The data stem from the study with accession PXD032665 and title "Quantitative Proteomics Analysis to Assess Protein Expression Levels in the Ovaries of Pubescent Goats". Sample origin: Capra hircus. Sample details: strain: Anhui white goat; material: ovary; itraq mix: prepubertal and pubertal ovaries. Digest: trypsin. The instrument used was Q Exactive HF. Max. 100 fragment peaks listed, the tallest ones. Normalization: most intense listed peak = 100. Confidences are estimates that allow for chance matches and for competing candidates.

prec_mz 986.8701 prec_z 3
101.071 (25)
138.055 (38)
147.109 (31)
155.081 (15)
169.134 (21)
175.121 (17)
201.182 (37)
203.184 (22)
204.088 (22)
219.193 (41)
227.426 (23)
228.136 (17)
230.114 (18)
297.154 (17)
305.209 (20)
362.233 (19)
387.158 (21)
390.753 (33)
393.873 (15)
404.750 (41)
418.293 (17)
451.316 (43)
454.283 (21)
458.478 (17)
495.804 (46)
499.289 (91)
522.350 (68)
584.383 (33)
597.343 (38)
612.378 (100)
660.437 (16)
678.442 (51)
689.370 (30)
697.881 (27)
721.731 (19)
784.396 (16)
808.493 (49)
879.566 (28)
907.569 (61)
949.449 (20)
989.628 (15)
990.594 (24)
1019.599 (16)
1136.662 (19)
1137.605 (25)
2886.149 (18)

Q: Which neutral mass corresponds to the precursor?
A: Evaluating 3 × (m/z − 1.00728) gives 2957.588 Da.

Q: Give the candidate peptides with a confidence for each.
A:
* (+304.21)-H(+57.02)IPVVTQGSNVQSLTQDDGVAK(+304.21) (confidence 90%)

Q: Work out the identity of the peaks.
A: 451.316 y1+ | 522.350 y2+ | 678.442 y4+ | 1137.605 y8+ | 499.289 b1+ | 612.378 b2+ | 808.493 b4+ | 404.750 b4++ | 907.569 b5+ | 454.283 b5++ | 1136.662 b7+ | 597.343 b8++ | 697.881 b10++ | 990.594 b6-H2O+ | 495.804 b6-H2O++ | 689.370 b10-NH3++ | 584.383 a2+ | 879.566 a5+ | 230.114 int TQ | 387.158 int QGSN | 101.071 imm(Q) | 305.209 tag ion

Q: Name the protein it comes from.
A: Complement C3 (C3, Q2UVX4, Bos taurus), residues 385 to 406 (not unique: other genes encoding it, 11).

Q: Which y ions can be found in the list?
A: y1, y2, y4 and y8.

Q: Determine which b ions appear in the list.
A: b1, b2, b4, b5, b7, b8 and b10.

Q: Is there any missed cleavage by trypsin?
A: Count: 0.